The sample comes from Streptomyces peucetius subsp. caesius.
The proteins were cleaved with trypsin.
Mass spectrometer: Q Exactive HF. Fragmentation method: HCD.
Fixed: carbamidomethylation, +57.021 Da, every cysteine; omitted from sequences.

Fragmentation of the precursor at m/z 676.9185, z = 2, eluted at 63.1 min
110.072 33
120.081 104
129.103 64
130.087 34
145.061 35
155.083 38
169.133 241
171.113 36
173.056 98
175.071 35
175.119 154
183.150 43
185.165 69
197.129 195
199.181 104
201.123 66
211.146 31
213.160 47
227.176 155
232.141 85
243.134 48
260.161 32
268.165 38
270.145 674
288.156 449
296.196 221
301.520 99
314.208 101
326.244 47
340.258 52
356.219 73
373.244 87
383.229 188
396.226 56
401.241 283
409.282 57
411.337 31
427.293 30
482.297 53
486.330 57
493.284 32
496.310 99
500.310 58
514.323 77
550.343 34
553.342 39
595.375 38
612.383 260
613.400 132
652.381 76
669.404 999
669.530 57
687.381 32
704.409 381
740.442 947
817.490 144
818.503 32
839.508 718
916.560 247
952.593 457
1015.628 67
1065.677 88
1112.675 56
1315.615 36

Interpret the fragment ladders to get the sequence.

With m/z 676.9185 and charge 2+, the precursor has a neutral mass of 1351.822 Da.

y ladder, starting at 19.018 for water plus a proton, read from the C-terminus:
y1 175.119: +156.101 = R
y2 232.141: +57.022 = G
y ion 612.383: +380.242 = a gap of unknown composition
y ion 669.404: +57.021 = G
y ion 740.442: +71.038 = A
y ion 839.508: +99.066 = V
y ion 952.593: +113.085 = L/I
y ion 1065.677: +113.084 = L/I
Gap between the last y ion and the whole peptide (MH+): 287.15 = a gap that may be M + R (this step gives no order)

Series: b; read from: N-terminus; start: a proton (1.007):
b2 175.071: +174.064 = a gap consistent with S + S
b3 288.156: +113.085 = L/I
b4 401.241: +113.085 = L/I
b5 514.323: +113.082 = L/I
b6 613.400: +99.077 = V

Sequence with mass gaps: [174.064]LLLVAG[380.242]GR. I and L are not distinguished.

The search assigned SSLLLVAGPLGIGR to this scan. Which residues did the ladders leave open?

The gap of 174.064 is SS, calculated 174.064.
The gap of 380.242 is PLGI, calculated 380.242.
Its calculated mass is 1351.819 Da, and the precursor gives 1351.822.

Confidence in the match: high, 99%
Identified fragments:
175.119: y1
232.141: y2
612.383: y6
669.404: y7
740.442: y8
839.508: y9
952.593: y10
1065.677: y11
175.071: b2
288.156: b3
401.241: b4
514.323: b5
613.400: b6
652.381: y7-NH3
270.145: b3-H2O
383.229: b4-H2O
496.310: b5-H2O
595.375: b6-H2O
260.161: a3
373.244: a4
486.330: a5
155.083: int GP
171.113: int VA
183.150: int PL-CO
185.165: int LV-CO
199.181: int LL-CO
201.123: int SL
211.146: int PL
213.160: int LV
227.176: int LL
268.165: int GPL
296.196: int SLL-H2O
314.208: int SLL
326.244: int LLV
340.258: int LLL
427.293: int SLLL